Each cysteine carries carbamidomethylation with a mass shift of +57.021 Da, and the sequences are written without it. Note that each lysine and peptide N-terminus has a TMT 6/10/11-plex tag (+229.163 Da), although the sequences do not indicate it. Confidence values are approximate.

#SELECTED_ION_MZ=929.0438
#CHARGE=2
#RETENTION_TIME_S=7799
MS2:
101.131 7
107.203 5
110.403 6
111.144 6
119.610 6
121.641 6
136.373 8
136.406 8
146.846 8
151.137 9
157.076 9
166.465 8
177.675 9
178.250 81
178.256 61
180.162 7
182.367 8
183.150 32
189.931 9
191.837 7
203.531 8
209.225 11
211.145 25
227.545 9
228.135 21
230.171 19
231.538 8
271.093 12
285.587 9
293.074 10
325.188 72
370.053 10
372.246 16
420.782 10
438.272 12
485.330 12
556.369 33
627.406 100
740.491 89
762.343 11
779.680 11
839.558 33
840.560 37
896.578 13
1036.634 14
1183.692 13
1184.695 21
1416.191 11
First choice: AAIAALVGSAEPLNIAF
Confidence in the match: very strong, 99%
Mods: only the fixed ones | Monoisotopic mass: 1856.0610 Da | Bonds covered: 8 of 16 | Protein: cysteine desulfurase (Dhaf_3910, B8FSD7) | Position in protein: 51-67 | Neutral mass: 1856.073 Da | Termini: one end was not made by the enzyme
What each peak is: 230.17 = intact tag, 325.19 = internal-PLN, 372.25 = b2, 438.27 = internal-PLNI, 485.33 = b3, 556.37 = b4, 627.41 = b5, 740.49 = b6, 839.56 = b7, 896.58 = b8, 1036.63 = b10-H2O, 1183.69 = b11

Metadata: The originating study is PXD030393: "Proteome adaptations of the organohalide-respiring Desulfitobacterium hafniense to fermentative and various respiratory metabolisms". Sample origin: Desulfitobacterium hafniense DCB-2. Experimental condition: strain: DCB-2; material: cells; extract: OFF-Gel peptide fraction; fraction: 01. The proteins underwent trypsin digestion. Fragment spectra were generated by HCD and measured on Orbitrap Fusion Lumos.